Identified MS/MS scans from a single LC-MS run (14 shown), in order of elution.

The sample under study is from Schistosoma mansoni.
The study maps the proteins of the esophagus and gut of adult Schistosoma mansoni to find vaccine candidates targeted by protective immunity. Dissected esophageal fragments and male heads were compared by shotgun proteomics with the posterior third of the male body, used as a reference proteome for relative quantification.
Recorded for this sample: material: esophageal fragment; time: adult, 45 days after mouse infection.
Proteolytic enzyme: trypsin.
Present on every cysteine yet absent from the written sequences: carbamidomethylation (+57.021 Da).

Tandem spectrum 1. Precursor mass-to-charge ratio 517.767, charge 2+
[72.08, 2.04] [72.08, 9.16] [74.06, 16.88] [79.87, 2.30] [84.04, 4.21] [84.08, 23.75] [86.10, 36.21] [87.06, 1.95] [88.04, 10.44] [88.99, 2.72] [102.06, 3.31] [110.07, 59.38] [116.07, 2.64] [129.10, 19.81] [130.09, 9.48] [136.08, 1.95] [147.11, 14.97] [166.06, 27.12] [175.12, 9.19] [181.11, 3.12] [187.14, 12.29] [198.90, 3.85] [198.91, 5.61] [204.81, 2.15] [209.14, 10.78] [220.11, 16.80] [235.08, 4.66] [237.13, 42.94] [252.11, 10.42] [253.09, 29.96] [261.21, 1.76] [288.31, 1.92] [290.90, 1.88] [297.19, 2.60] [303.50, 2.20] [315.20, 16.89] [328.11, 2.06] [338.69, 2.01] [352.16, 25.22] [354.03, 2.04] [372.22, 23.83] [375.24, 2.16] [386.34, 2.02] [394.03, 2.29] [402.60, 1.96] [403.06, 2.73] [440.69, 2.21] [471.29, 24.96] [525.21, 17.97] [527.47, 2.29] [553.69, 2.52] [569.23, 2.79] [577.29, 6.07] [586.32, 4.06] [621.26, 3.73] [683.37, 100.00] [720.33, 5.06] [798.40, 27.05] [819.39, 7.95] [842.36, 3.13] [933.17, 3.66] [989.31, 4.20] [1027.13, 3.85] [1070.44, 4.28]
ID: VHDPDVGPAK (99%)
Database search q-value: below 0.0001
Ions assigned:
- V immonium, 72.08
- K-NH3 immonium, 84.08
- D immonium, 88.04
- H immonium, 110.07
- y1-H2O, 129.10
- y1-NH3, 130.09
- y1, 147.11
- a2, 209.14
- b2, 237.13
- int(HD), 253.09
- y3-H2O, 297.19
- y3, 315.20
- int(DPD), 328.11
- b3, 352.16
- y4, 372.22
- y5, 471.29
- y6, 586.32
- y7, 683.37
- b7, 720.33
- y8, 798.40

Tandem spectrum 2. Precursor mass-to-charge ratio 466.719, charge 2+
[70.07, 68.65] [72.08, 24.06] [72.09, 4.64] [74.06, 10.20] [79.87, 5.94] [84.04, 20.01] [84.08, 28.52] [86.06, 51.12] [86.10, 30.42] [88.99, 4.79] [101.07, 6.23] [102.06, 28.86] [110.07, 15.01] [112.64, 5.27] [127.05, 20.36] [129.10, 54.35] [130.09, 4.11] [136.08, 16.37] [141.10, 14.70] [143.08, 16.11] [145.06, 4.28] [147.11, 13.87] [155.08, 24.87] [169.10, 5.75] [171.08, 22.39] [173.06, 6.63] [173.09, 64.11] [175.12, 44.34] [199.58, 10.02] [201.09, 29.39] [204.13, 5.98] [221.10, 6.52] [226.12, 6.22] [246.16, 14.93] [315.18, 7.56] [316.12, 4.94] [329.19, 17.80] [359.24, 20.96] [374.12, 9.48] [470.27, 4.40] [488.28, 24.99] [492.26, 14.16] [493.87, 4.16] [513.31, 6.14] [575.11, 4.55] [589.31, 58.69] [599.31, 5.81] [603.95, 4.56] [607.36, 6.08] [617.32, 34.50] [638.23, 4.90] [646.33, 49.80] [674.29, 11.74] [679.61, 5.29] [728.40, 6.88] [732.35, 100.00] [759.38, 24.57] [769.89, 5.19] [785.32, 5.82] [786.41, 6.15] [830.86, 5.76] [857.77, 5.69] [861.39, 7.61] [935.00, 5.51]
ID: AEDEELAR (99%)
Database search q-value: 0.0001
Ions assigned:
- E-H2O immonium, 84.04
- L/I immonium, 86.10
- E immonium, 102.06
- a2, 173.09
- y1, 175.12
- b2, 201.09
- y2, 246.16
- b3, 316.12
- y3, 359.24
- int(EDE), 374.12
- y4-H2O, 470.27
- y4, 488.28
- y5-H2O, 599.31
- y5, 617.32
- y6, 732.35
- y7, 861.39

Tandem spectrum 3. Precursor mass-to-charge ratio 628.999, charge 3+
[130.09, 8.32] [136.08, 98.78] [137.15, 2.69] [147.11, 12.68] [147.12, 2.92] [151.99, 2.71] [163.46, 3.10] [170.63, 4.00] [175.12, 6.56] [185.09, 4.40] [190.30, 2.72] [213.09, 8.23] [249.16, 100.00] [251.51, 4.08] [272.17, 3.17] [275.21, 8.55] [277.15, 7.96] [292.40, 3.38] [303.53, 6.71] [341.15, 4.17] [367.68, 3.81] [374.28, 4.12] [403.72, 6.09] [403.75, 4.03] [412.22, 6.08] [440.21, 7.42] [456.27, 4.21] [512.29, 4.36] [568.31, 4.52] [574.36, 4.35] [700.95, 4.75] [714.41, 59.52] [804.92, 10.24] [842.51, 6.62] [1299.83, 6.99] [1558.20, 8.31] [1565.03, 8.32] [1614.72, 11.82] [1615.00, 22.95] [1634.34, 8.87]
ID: YIPDNGPASQKPENVKK (90%)
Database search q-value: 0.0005
Ions assigned:
- y1-NH3, 130.09
- Y immonium, 136.08
- y1, 147.11
- int(PD-CO), 185.09
- int(PD), 213.09
- a2, 249.16
- y2, 275.21
- b2, 277.15
- int(PEN), 341.15
- y3, 374.28
- int(IPDN), 440.21
- int(PASQK), 512.29
- int(PENVK), 568.31
- y6, 714.41
- y15^2+, 804.92
- y7, 842.51

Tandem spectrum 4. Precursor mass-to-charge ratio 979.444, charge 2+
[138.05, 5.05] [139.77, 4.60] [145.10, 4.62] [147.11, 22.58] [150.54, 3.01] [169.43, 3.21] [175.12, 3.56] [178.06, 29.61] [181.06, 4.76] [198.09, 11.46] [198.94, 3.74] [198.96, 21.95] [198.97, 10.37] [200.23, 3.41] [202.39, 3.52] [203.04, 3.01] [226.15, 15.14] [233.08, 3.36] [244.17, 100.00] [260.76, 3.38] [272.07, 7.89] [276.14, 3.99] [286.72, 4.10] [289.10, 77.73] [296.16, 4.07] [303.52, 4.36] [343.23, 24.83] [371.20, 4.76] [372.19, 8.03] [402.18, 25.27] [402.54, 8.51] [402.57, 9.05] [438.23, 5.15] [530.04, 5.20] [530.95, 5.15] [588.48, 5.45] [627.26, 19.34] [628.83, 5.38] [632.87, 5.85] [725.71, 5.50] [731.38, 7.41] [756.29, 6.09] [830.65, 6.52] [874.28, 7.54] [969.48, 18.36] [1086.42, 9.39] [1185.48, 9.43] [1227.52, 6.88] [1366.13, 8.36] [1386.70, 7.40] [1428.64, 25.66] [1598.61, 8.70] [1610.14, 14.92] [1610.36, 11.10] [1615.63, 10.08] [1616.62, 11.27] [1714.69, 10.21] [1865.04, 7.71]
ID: CQLQNSEEHTCLDVPK (99%)
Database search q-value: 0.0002
Ions assigned:
- y1, 147.11
- y2-H2O, 226.15
- y2, 244.17
- b2-NH3, 272.07
- b2, 289.10
- y3, 343.23
- b3, 402.18
- b5-NH3, 627.26
- y6, 731.38
- y8, 969.48
- y12, 1428.64
- b13-NH3, 1598.61
- b13, 1615.63

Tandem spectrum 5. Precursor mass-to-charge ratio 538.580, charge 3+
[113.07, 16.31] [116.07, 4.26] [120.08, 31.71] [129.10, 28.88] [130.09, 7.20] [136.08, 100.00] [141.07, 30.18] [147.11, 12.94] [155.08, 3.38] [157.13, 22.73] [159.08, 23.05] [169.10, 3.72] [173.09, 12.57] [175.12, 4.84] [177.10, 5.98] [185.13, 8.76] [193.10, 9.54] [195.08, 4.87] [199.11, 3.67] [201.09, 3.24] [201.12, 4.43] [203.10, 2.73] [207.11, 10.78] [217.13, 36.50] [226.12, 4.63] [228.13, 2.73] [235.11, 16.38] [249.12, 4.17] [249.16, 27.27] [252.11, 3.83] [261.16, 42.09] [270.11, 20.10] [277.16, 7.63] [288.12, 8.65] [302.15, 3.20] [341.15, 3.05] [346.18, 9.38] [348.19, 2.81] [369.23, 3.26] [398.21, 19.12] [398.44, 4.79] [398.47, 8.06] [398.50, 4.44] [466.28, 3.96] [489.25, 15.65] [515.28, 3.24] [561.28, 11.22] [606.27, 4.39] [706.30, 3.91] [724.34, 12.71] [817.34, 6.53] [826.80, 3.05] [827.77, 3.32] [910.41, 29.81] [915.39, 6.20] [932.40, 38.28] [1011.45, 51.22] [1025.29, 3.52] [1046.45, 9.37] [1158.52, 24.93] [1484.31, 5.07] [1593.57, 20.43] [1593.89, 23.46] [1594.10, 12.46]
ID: GTEAPFTGEYYHNK (99%)
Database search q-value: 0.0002
Ions assigned:
- F immonium, 120.08
- y1-H2O, 129.10
- y1-NH3, 130.09
- Y immonium, 136.08
- b2-H2O, 141.07
- y1, 147.11
- b2, 159.08
- int(AP), 169.10
- int(EA-CO), 173.09
- int(EA), 201.09
- int(FT), 249.12
- int(HN), 252.11
- y2, 261.16
- b3-H2O, 270.11
- b3, 288.12
- b4-H2O, 341.15
- int(PFT), 346.18
- y3, 398.21
- y4, 561.28
- y5, 724.34
- y7, 910.41
- y8, 1011.45
- y9, 1158.52

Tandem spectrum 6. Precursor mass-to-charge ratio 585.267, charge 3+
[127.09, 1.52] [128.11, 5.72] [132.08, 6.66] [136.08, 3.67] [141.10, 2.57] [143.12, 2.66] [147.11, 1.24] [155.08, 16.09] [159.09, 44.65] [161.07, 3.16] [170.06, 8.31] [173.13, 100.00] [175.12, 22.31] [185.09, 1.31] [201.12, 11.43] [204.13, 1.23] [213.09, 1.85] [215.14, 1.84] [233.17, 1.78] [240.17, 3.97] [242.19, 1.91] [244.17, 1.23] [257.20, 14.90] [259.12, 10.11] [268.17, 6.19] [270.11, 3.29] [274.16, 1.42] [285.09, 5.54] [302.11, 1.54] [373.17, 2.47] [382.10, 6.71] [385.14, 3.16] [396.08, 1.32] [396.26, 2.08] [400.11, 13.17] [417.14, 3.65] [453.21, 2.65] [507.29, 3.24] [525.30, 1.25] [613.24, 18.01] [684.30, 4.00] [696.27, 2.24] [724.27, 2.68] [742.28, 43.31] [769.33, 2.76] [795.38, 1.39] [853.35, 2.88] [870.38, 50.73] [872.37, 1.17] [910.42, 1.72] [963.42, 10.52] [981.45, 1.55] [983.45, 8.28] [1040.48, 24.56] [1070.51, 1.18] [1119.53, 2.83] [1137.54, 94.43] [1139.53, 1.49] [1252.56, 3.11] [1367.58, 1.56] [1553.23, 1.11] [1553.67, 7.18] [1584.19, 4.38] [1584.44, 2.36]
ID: SLWDDPGIKECYDR (99%)
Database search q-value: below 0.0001
Ions assigned:
- int(PG-CO), 127.09
- Y immonium, 136.08
- int(PG), 155.08
- W immonium, 159.09
- a2, 173.13
- y1, 175.12
- int(DP-CO), 185.09
- b2, 201.12
- int(DP), 213.09
- int(IK), 242.19
- int(PGI), 268.17
- int(DPG), 270.11
- int(WD), 302.11
- int(DDPG), 385.14
- int(PGIK), 396.26
- int(WDD), 417.14
- y3, 453.21
- int(PGIKE), 525.30
- y4, 613.24
- y11^2+, 684.30
- y5-H2O, 724.27
- y5, 742.28
- y6-NH3, 853.35
- y6, 870.38
- y7, 983.45
- y8, 1040.48
- y9-H2O, 1119.53
- y9, 1137.54
- y10, 1252.56
- y11, 1367.58
- y12, 1553.67

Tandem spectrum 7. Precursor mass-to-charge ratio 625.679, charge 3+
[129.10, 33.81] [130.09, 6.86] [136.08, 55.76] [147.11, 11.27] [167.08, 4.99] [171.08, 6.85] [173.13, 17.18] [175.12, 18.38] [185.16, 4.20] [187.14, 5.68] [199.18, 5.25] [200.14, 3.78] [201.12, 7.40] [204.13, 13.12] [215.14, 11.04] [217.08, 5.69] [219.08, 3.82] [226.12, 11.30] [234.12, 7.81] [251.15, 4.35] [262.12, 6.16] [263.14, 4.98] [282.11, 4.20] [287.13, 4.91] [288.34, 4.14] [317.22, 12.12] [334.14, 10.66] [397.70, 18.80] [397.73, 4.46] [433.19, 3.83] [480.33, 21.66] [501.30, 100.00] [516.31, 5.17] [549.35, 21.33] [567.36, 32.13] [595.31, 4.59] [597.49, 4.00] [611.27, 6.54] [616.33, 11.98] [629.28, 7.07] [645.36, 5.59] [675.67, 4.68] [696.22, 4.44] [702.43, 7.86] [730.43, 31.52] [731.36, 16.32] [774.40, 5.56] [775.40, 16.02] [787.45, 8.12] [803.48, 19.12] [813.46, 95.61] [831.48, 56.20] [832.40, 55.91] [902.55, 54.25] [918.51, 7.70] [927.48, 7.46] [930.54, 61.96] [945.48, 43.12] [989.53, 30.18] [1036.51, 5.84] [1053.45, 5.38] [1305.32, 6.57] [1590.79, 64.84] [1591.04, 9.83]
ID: RIPISYTVLTDDPSLGK (99%)
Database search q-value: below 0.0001
Ions assigned:
- y1-NH3, 130.09
- Y immonium, 136.08
- y1, 147.11
- int(IS-CO), 173.13
- b3-H2O^2+, 175.12
- int(LT-CO), 187.14
- int(IS), 201.12
- y2, 204.13
- int(LT), 215.14
- int(TD), 217.08
- y3, 317.22
- b4, 480.33
- y5, 501.30
- b5-H2O, 549.35
- b5, 567.36
- y6, 616.33
- a6, 702.43
- b6, 730.43
- y7, 731.36
- a7, 803.48
- b7-H2O, 813.46
- b7, 831.48
- y8, 832.40
- a8, 902.55
- y9-H2O, 927.48
- b8, 930.54
- y9, 945.48

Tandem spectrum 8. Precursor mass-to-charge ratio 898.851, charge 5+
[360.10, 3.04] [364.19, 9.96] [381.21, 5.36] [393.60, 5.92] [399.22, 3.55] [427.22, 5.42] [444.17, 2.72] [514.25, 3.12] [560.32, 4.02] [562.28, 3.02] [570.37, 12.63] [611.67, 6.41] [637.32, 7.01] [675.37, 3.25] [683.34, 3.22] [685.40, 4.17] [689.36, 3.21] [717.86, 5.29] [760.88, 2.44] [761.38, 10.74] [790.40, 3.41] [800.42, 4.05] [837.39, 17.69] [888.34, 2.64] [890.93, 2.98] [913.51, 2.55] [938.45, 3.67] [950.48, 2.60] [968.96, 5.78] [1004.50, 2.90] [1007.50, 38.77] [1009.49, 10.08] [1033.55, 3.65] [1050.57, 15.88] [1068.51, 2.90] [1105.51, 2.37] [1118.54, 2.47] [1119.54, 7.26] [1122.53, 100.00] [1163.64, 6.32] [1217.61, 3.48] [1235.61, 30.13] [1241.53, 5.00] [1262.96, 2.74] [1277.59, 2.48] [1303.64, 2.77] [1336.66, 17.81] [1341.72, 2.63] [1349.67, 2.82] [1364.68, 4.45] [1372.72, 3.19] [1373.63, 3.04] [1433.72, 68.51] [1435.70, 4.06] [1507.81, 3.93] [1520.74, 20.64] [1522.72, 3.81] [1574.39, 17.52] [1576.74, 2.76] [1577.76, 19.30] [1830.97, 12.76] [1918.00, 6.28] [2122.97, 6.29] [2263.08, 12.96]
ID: TDLAVTHEAASYNPNHITAQQYFSPNINTQIHLDDIGRPK (90%)
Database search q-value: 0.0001
Ions assigned:
- int(DLAV), 399.22
- y5, 570.37
- y6, 685.40
- y7, 800.42
- y8, 913.51
- b9, 938.45
- b10, 1009.49
- y9-NH3, 1033.55
- y9, 1050.57
- y10, 1163.64
- b13, 1373.63
- y16, 1830.97
- y17, 1918.00
- b21, 2263.08

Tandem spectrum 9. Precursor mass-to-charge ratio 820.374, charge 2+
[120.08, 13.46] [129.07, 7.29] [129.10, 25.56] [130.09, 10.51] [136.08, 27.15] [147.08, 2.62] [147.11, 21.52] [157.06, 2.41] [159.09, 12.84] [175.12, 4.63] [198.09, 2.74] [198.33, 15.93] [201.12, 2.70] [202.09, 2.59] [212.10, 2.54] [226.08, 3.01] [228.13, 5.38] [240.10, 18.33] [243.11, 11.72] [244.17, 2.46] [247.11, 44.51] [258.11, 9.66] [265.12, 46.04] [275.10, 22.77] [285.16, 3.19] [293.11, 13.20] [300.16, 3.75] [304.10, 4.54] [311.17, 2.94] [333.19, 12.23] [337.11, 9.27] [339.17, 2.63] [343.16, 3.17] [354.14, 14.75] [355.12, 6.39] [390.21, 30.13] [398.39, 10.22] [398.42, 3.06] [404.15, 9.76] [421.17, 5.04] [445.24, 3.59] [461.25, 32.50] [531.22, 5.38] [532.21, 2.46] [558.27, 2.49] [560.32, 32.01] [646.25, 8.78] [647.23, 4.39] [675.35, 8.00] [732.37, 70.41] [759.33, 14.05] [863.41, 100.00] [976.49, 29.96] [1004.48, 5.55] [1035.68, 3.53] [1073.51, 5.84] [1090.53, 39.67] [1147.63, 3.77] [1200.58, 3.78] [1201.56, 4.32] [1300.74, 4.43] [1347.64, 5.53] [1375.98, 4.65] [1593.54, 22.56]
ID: EYEQNLMGDVAGWK (99%)
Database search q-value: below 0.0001
Ions assigned:
- int(AG), 129.07
- y1-H2O, 129.10
- y1-NH3, 130.09
- Y immonium, 136.08
- y1, 147.11
- W immonium, 159.09
- int(NL), 228.13
- int(EQ-H2O), 240.10
- int(QN), 243.11
- int(EQ), 258.11
- a2, 265.12
- b2-H2O, 275.10
- b2, 293.11
- int(MGD), 304.10
- y2, 333.19
- int(GDVA), 343.16
- y3, 390.21
- b3-H2O, 404.15
- int(YEQ), 421.17
- y4, 461.25
- b4-H2O, 532.21
- y5, 560.32
- b5-H2O, 646.25
- b5-NH3, 647.23
- y6, 675.35
- y7, 732.37
- b6-H2O, 759.33
- y8, 863.41
- y9, 976.49
- y10-NH3, 1073.51
- y10, 1090.53
- y11-H2O, 1200.58
- y11-NH3, 1201.56
- y12, 1347.64

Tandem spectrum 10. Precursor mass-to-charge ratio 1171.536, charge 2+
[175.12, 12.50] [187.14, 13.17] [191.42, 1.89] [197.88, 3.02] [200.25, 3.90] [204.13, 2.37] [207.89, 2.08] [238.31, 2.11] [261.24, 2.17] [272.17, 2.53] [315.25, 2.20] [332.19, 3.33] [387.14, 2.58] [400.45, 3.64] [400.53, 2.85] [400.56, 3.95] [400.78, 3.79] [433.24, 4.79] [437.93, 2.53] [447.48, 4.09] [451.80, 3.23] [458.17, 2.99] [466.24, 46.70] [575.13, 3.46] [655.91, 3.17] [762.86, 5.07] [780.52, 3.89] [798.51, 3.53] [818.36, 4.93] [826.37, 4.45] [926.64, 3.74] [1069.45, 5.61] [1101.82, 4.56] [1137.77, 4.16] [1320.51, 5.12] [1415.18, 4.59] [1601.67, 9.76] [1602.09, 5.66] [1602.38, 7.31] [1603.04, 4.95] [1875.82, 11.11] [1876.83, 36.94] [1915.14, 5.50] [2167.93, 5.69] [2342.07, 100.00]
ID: SQGSTLEDWIRNETSGDYQR (90%)
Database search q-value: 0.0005
Ions assigned:
- y1, 175.12
- y3, 466.24
- y12^2+, 762.86
- b8, 818.36
- y7, 826.37
- y9, 1069.45
- b17, 1876.83
- b19, 2167.93
- precursor, 2342.07

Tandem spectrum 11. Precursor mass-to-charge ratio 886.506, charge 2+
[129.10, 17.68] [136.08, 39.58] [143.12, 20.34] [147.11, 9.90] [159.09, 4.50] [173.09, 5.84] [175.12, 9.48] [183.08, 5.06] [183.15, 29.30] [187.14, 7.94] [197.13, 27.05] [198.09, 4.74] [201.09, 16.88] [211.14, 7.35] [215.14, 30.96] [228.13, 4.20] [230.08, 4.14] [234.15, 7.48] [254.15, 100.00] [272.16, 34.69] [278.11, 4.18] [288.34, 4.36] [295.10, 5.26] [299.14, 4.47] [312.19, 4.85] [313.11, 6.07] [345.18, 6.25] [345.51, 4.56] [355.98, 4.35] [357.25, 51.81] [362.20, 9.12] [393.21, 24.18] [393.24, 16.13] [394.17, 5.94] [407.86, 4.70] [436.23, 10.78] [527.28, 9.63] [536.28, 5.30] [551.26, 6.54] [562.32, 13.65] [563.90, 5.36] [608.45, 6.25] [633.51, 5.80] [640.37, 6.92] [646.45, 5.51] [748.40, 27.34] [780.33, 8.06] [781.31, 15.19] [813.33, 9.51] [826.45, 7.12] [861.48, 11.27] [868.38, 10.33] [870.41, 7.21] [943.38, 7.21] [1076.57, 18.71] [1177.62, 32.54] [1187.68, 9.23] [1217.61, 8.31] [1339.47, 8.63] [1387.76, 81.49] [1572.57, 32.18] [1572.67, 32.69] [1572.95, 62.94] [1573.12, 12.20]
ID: ITGIPITSQLWSIQSK (99%)
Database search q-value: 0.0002
Ions assigned:
- y1-H2O, 129.10
- y1, 147.11
- W immonium, 159.09
- int(IP-CO), 183.15
- a2, 187.14
- b2-H2O, 197.13
- int(IP), 211.14
- b2, 215.14
- y2, 234.15
- b3-H2O, 254.15
- b3, 272.16
- int(PIT), 312.19
- y3-NH3, 345.18
- y3, 362.20
- int(PITSQ), 527.28
- y5, 562.32
- int(PITSQL), 640.37
- y6, 748.40
- y7, 861.48
- y9, 1076.57
- y10, 1177.62
- y12, 1387.76

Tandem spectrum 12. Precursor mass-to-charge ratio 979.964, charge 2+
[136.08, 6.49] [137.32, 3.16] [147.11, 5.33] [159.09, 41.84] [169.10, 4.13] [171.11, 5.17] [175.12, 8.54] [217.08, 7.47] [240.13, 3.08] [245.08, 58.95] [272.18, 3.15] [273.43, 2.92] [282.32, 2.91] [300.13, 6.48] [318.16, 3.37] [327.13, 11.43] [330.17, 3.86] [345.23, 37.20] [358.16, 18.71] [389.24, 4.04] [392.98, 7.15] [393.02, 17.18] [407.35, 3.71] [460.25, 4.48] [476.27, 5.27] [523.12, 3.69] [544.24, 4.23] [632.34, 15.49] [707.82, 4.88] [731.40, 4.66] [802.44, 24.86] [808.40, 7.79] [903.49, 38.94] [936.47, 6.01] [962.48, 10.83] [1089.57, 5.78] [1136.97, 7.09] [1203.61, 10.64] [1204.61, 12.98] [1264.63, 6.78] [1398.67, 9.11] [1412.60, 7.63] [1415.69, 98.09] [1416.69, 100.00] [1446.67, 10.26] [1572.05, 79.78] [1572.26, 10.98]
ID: DELWPDNWTAVTADGLR (99%)
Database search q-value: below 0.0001
Ions assigned:
- W immonium, 159.09
- int(AV), 171.11
- y1, 175.12
- a2, 217.08
- b2, 245.08
- int(PDN), 327.13
- a3, 330.17
- y3, 345.23
- b3, 358.16
- y4, 460.25
- b4, 544.24
- y6, 632.34
- y7, 731.40
- y8, 802.44
- y9, 903.49
- y10, 1089.57
- y11, 1203.61
- y11 isotope, 1204.61
- y13-NH3, 1398.67
- y13, 1415.69
- y13 isotope, 1416.69

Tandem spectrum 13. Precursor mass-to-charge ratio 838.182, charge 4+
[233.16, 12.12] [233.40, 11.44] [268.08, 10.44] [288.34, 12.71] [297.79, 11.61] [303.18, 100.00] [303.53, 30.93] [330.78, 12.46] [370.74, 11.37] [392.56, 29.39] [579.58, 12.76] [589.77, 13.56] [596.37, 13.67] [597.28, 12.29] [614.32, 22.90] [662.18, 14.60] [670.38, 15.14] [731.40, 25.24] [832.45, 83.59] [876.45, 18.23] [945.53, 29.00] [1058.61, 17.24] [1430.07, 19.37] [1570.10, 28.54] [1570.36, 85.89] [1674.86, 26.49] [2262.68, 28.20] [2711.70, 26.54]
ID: VSAENLVYPIFLSQDPDCDKIITSLIDQR (90%)
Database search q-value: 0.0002
Ions assigned:
- y2, 303.18
- b6-NH3, 597.28
- b6, 614.32
- y6, 731.40
- y7, 832.45
- b8, 876.45
- y8, 945.53
- y9, 1058.61

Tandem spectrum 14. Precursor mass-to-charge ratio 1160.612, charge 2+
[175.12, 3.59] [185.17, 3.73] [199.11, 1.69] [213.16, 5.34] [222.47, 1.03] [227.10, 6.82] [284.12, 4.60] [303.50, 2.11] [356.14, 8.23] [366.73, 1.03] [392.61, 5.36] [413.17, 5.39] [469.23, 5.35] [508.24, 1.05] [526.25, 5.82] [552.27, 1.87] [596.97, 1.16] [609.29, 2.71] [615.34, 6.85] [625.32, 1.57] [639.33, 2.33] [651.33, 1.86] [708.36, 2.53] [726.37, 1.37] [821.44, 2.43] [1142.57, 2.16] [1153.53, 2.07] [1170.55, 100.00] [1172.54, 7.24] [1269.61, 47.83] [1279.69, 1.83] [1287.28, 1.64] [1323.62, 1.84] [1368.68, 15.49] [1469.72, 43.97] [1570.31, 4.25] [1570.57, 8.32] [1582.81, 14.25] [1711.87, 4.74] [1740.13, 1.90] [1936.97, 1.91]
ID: IVLGPEELTVVPTMMYCVIR (90%)
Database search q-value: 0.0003
Ions assigned:
- y1, 175.12
- a2, 185.17
- int(PT), 199.11
- b2, 213.16
- int(PE), 227.10
- int(GPE), 284.12
- int(PEE), 356.14
- int(GPEE), 413.17
- int(PEEL), 469.23
- y9-NH3, 1153.53
- y9, 1170.55
- y10, 1269.61
- y11, 1368.68
- y12, 1469.72
- y13, 1582.81
- y14, 1711.87